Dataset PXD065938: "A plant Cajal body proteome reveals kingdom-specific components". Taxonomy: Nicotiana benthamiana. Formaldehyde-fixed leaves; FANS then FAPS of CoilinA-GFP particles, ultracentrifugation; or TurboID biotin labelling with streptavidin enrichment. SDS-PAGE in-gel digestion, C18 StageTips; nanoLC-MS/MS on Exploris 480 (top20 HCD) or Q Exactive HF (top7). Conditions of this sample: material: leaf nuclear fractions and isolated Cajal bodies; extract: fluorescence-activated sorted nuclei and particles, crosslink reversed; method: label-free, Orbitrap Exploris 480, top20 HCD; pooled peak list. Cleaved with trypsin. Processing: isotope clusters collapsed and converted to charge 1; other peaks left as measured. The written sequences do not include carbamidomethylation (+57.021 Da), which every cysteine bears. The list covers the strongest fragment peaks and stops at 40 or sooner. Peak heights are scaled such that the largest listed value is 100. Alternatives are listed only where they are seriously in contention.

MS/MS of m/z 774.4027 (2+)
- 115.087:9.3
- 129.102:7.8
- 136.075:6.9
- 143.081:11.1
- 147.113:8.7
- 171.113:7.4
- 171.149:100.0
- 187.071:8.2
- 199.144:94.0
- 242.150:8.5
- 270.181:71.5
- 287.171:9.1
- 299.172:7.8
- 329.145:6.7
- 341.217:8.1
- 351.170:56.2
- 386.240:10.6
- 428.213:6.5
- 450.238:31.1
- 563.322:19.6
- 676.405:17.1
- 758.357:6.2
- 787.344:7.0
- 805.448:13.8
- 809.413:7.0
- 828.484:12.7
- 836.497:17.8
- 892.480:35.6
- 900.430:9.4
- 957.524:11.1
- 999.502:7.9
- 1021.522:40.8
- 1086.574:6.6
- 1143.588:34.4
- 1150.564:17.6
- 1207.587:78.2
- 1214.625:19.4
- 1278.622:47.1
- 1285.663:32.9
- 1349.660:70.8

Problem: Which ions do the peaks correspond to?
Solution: y1 at 147.113, y3 at 351.170, y4 at 450.238, y5 at 563.322, y6 at 676.405, y7 at 805.448, y8 at 892.480, y9 at 1021.522, y10 at 1150.564, y11 at 1207.587, y12 at 1278.622, y13 at 1349.660, b2 at 199.144, b3 at 270.181, b4 at 341.217, y1-H2O at 129.102, y3-CH4SO at 287.171, y4-CH4SO at 386.240, y8-CH4SO at 828.484, y9-CH4SO at 957.524, y10-CH4SO at 1086.574, y11-CH4SO at 1143.588, y12-CH4SO at 1214.625, y13-CH4SO at 1285.663, a2 at 171.149, int. AA-CO at 115.087, int. AA at 143.081, int. VA at 171.113, int. GE at 187.071, int. VAA at 242.150, int. VAAG at 299.172, int. AAGE at 329.145

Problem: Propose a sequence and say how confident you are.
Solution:
1. VVAAGEESELLVGM[Oxidation]K, 99%

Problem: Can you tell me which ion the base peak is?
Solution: The signal at m/z 171.149 is annotated a2: the first 2 residues (VV), charge 1+, minus CO.

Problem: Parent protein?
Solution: Translocon-associated protein subunit alpha (LOC104211024, A0A1U7V930, Nicotiana sylvestris), residues 76 to 90 (other genes whose proteins hold it: 1).